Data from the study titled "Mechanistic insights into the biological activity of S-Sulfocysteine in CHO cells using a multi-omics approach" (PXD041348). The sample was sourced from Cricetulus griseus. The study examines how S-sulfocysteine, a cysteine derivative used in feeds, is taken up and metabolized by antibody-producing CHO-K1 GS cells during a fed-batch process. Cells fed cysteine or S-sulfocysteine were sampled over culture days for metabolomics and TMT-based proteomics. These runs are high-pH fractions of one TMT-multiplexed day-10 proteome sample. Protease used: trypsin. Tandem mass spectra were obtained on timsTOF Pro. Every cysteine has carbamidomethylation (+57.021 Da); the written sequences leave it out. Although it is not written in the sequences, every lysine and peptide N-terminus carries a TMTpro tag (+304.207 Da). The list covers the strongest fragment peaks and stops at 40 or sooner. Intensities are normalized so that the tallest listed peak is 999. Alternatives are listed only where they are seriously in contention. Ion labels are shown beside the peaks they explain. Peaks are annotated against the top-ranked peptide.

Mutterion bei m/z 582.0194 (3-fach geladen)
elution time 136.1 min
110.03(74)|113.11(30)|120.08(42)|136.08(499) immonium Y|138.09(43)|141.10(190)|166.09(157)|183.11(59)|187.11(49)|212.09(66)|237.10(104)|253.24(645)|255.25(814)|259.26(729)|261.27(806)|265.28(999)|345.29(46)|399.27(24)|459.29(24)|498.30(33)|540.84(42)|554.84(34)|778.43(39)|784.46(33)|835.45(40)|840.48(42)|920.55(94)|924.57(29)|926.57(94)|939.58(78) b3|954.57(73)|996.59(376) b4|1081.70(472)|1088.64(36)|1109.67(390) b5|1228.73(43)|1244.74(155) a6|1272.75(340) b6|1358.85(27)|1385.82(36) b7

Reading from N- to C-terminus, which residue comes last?
Leucine or isoleucine, i.e. L/I.

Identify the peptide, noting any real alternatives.
KSDGIYIINL 95%

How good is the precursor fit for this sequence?
Computed m/z 582.0215, giving -3.7 ppm error.